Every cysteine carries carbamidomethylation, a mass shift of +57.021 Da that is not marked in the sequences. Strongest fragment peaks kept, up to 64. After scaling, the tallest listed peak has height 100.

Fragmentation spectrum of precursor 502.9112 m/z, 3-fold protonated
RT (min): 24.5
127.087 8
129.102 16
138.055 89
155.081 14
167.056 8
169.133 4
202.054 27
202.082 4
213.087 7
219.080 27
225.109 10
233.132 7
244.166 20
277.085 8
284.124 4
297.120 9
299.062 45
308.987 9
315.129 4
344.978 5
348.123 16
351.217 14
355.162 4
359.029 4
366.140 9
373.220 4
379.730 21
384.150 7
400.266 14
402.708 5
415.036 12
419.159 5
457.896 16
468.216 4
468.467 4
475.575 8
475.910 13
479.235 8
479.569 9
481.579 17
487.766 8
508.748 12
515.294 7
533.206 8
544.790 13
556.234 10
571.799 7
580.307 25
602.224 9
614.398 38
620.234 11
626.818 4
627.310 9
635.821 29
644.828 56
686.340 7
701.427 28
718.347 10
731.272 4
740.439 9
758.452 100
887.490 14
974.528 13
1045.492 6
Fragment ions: y7 at 758.45 | y12^2+ at 644.83 | y5 at 614.40 | y12-H2O^2+ at 635.82 | y6 at 701.43 | b2 at 219.08 | y11^2+ at 580.31 | y7^2+ at 379.73 | y2 at 244.17 | parent-CH4SO^3+ at 481.58 | y1-H2O at 129.10 | b3 at 348.12 | b2-CH4SO at 155.08 | y6^2+ at 351.22 | y3 at 400.27 | y8 at 887.49 | y9 at 974.53 | y10^2+ at 544.79 | b6 at 620.23 | b6-CH4SO at 556.23 | y13^2+ at 718.35 | y7-H2O at 740.44 | y13^3+ isotope at 479.57 | int. EAN-H2O at 297.12 | b6-H2O at 602.22 | y13^3+ at 479.24 | b5 at 533.21 | y9^2+ at 487.77 | int. M[+15.9949]E at 277.09 | y11-NH3^2+ at 571.80 | b4 at 419.16 | b4-CH4SO at 355.16 | int. EAN at 315.13 | b3-CH4SO at 284.12 | b7-H2O at 731.27 | int. NS at 202.08
Putative IDs: {"AM[+15.9949]EANSEGSLTRPK": "high"}
Modified residues: oxidation on M2
Formula: C60H103N19O24S
Calculated mass: 1505.7144 Da
Error: -1.7 ppm
Intensity explained: 64%
Protein's organism: Homo sapiens
Order taken from the database: L10-T11, P13-K14

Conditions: The origin of the sample is Homo sapiens. The spectra were recorded with HCD fragmentation.